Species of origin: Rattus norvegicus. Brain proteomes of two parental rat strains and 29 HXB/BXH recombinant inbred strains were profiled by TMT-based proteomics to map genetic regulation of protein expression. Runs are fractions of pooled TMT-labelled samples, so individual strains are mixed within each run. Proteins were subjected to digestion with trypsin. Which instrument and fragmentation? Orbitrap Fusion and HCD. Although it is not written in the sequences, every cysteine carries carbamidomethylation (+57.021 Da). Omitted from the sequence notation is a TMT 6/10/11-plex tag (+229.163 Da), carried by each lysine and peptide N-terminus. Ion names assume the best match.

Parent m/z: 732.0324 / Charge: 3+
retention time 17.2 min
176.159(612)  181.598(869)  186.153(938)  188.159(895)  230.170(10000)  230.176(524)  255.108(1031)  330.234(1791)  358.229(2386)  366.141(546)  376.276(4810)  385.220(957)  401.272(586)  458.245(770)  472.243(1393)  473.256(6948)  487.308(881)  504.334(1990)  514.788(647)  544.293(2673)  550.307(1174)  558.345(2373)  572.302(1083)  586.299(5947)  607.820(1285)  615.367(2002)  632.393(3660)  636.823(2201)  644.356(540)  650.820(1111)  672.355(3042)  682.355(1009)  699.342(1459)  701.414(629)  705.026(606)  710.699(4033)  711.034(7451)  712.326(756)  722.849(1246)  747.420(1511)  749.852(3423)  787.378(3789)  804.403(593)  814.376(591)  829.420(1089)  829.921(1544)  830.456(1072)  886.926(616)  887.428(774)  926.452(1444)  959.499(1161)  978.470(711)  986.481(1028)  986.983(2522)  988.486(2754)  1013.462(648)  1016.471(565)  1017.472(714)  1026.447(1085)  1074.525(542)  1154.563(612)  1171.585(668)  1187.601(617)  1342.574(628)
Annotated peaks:
- 376.276: y1
- 504.334: y2
- 632.393: y3
- 747.420: y4
- 358.229: b1
- 473.256: b2
- 544.293: b3
- 672.355: b4
- 787.378: b5
- 472.243: b6^2
- 1171.585: b8
- 586.299: b8^2
- 650.820: b9^2
- 487.308: y2-17
- 615.367: y3-17
- 830.456: y5-64
- 959.499: y6-64
- 1074.525: y7-64
- 926.452: b6-17
- 1154.563: b8-17
- 330.234: a1
- 644.356: a4
- 710.699: precursor-64^3
- 385.220: int. DRL
- 230.170: whole tag
- 711.034: precursor-64^3 M+1
Interpretation: QDAQDRLDEM(ox)DQQK, very high
Formula: C83[13C]8H150N24[15N]2O34S; Precursor error: +0.7 ppm; Explained intensity: 64%; Backbone bonds with an ion: 12 of 13; From protein: Epidermal growth factor receptor substrate 15-like 1 (Eps15l1, A0A8I6A726); Observed mass: 2193.075 Da; Order not shown by the fragments: L7-D8